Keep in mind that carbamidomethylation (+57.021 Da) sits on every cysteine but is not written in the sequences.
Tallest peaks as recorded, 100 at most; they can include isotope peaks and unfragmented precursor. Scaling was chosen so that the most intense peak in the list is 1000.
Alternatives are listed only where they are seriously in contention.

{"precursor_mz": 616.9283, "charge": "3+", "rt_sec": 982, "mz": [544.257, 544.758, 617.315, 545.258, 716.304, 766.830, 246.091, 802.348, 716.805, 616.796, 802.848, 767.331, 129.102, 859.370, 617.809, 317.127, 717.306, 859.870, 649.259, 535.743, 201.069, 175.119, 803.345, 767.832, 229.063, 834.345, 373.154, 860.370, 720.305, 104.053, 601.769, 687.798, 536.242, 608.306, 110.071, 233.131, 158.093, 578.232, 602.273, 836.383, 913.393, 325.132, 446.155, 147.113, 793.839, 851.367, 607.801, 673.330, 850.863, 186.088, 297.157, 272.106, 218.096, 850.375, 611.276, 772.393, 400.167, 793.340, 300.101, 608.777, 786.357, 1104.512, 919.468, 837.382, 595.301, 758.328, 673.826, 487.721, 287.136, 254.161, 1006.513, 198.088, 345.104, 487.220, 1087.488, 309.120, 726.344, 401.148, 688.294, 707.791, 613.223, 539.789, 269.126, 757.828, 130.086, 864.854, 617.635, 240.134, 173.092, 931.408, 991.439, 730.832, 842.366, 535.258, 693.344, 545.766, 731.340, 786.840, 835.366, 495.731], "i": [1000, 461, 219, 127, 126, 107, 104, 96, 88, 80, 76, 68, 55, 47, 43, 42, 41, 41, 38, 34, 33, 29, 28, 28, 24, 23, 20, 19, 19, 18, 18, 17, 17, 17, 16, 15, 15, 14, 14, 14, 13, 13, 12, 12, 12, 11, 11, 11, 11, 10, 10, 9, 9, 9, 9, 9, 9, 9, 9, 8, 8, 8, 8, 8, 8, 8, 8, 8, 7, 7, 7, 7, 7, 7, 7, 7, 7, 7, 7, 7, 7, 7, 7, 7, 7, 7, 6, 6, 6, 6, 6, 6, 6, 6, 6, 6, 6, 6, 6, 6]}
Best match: MNATGGDDPRNAAGGCER (confidence 0.99)
Monoisotopic mass: 1847.7639 Da; Precursor error: -0.4 ppm; Measured neutral mass: 1847.763 Da
What each peak is:
mz,ion
175.12,y1
578.23,y5
720.31,y7
834.35,y8
495.73,y9++
544.26,y10++
601.77,y11++
687.80,y13++
716.30,y14++
766.83,y15++
802.35,y16++
859.37,y17++
246.09,b2
317.13,b3
158.09,y1-NH3
287.14,y2-NH3
487.22,y9-NH3++
535.74,y10-NH3++
707.79,y14-NH3++
757.83,y15-H2O++
793.34,y16-H2O++
793.84,y16-NH3++
850.86,y17-NH3++
229.06,b2-NH3
300.10,b3-NH3
400.17,b4-H2O
401.15,b4-NH3
218.10,a2
173.09,AT internal
186.09,NA internal
254.16,PR internal
345.10,GGDD internal
104.05,Imm-M
487.72,y9-NH3++ iso1
536.24,y10-NH3++ iso1
544.76,y10++ iso1
545.26,y10++ iso2
602.27,y11++ iso1
688.29,y13++ iso1
716.81,y14++ iso1
717.31,y14++ iso2
758.33,y15-H2O++ iso1
767.33,y15++ iso1
767.83,y15++ iso2
802.85,y16++ iso1
803.35,y16++ iso2
851.37,y17-NH3++ iso1
859.87,y17++ iso1
860.37,y17++ iso2

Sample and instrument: Sample conditions: run type: standard. The experiment used HCD for fragmentation. Origin: chemical peptide synthesis.